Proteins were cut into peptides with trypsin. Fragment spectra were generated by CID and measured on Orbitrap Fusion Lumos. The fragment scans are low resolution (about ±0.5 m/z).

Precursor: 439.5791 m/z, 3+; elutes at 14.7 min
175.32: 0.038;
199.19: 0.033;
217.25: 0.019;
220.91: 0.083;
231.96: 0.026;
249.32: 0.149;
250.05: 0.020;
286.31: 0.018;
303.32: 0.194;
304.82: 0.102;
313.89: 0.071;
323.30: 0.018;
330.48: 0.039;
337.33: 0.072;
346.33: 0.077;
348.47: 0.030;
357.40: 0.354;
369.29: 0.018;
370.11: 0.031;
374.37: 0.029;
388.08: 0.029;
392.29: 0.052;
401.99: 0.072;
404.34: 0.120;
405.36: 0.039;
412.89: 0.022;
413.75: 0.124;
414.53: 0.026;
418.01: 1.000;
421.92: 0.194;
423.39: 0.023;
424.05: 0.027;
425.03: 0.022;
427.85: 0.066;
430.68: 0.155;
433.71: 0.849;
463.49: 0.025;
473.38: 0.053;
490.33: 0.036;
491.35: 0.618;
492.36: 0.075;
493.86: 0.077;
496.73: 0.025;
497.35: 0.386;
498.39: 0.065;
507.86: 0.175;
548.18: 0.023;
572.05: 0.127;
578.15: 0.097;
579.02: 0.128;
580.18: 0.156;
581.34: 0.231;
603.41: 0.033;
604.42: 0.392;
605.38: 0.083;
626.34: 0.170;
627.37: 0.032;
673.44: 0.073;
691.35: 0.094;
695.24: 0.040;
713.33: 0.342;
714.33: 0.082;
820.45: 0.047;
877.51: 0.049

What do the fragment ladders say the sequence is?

The neutral mass is 1315.715 Da for the 3+ precursor at m/z 439.5791.

y ions: C-terminus first, starting mass water plus a proton (19.018):
y(n) 497.35: +478.33 = an unresolved gap
y(n) 626.34: +128.99 = E
y(n) 713.33: +86.99 = S
From the final y ion to the full peptide (MH+): 603.39 = perhaps L/I + W, after taking off the terminal +304.21 (order unknown)

b ladder from the N-terminus, baseline proton = 1.007:
b1 392.29: +391.28 = S with the terminal +304.21
b2 491.35: +99.06 = V
b3 604.42: +113.07 = L/I
b4 691.35: +86.93 = S
b5 820.45: +129.10 = E
b6 877.51: +57.06 = G
From the last b ion to the whole peptide (MH+, less water): 421.20 = an unresolved gap

The steps fix [TMTpro]-SVLSEG<gap 421.20>, where a mass stands for residues that they leave open. Mass does not tell L from I, so L stands for either.

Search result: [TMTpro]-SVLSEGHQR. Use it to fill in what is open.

421.20: HQR, 421.219 by calculation
Its calculated mass is 1315.717 Da, and the precursor gives 1315.715.

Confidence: 0.99
Annotation: 220.91 (y3(2+)), 249.32 (y4(2+)), 304.82 (y5-18(2+)), 313.89 (y5(2+)), 346.33 (b4(2+)), 357.40 (y6(2+)), 392.29 (b1), 413.75 (y7(2+)), 433.71 (precursor-18(3+)), 473.38 (b2-18), 491.35 (b2), 492.36 (b2+i), 497.35 (y4), 498.39 (y4+i), 507.86 (b7(2+)), 572.05 (b8(2+)), 604.42 (b3), 605.38 (b3+i), 626.34 (y5), 627.37 (y5+i), 673.44 (b4-18), 691.35 (b4), 713.33 (y6), 714.33 (y6+i), 820.45 (b5), 877.51 (b6)